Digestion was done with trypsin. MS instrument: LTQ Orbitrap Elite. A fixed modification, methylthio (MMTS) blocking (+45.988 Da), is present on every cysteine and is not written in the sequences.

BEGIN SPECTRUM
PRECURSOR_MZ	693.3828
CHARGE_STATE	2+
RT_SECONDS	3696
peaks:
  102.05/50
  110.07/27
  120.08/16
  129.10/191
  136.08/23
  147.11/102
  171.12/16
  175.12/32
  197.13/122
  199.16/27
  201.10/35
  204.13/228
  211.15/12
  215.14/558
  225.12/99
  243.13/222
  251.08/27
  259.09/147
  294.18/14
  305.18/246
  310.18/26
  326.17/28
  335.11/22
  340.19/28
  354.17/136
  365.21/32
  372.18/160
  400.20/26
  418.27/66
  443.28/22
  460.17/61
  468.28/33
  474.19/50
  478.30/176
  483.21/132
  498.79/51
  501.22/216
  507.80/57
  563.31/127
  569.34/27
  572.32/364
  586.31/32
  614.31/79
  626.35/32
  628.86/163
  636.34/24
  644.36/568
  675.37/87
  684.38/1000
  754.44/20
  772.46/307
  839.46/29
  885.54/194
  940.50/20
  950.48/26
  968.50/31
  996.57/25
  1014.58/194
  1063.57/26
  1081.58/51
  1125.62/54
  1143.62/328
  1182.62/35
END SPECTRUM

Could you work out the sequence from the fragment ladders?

The precursor m/z of 693.3828 at charge 2+ translates to a neutral mass of 1384.751 Da.

The y ions, taken from the C-terminus, build up from water plus a proton (19.018):
y1 147.11: +128.09 = K
y2 204.13: +57.02 = G
y3 305.18: +101.05 = T
y4 418.27: +113.09 = L/I
y6 644.36: +226.09 = a gap consistent with E + P
y7 772.46: +128.10 = K
y8 885.54: +113.08 = L/I
y9 1014.58: +129.04 = E
y10 1143.62: +129.04 = E
Subtract the last y ion from the whole peptide (MH+): 242.14 = a gap consistent with E + L/I, or K + N

b ladder (N-terminus first), start = proton (1.007):
b2 243.13: +242.12 = a gap consistent with E + L/I, or K + N
b3 372.18: +129.05 = E
b4 501.22: +129.04 = E
b5 614.31: +113.09 = L/I
b7 839.46: +225.15 = a gap consistent with K + P
b8 968.50: +129.04 = E
b9 1081.58: +113.08 = L/I
b10 1182.62: +101.04 = T
What remains between the final b ion and the whole peptide (MH+, less water)? 185.13 = a gap consistent with G + K

Given the precursor mass, the b ion at 839.46 and the y ion at 644.36 break bonds that are 97.05 apart: P

That gives [gap 242.12]EELKPELTGK; these steps do not settle the rest. L = Leu or Ile.

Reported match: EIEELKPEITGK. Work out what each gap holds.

242.12: EI, 242.127 by calculation
The peptide's calculated mass is 1384.745 Da.

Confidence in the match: firm, 99%
Annotated peaks: {"102.05": "a1", "147.11": "y1", "204.13": "y2", "215.14": "a2", "225.12": "b2-H2O", "243.13": "b2", "259.09": "int(EE)", "305.18": "y3", "340.19": "int(PEI)", "354.17": "b3-H2O", "372.18": "b3", "418.27": "y4", "443.28": "y8++", "468.28": "int(ELKP)", "483.21": "b4-H2O", "498.79": "y9-H2O++", "501.22": "b4", "507.80": "y9++", "563.31": "y10-H2O++", "572.32": "y10++", "586.31": "a5", "614.31": "b5", "626.35": "y6-H2O", "628.86": "y11++", "644.36": "y6", "684.38": "p-H2O++", "754.44": "y7-H2O", "772.46": "y7", "839.46": "b7", "885.54": "y8", "940.50": "a8", "950.48": "b8-H2O", "968.50": "b8", "996.57": "y9-H2O", "1014.58": "y9", "1063.57": "b9-H2O", "1081.58": "b9", "1125.62": "y10-H2O", "1143.62": "y10", "1182.62": "b10"}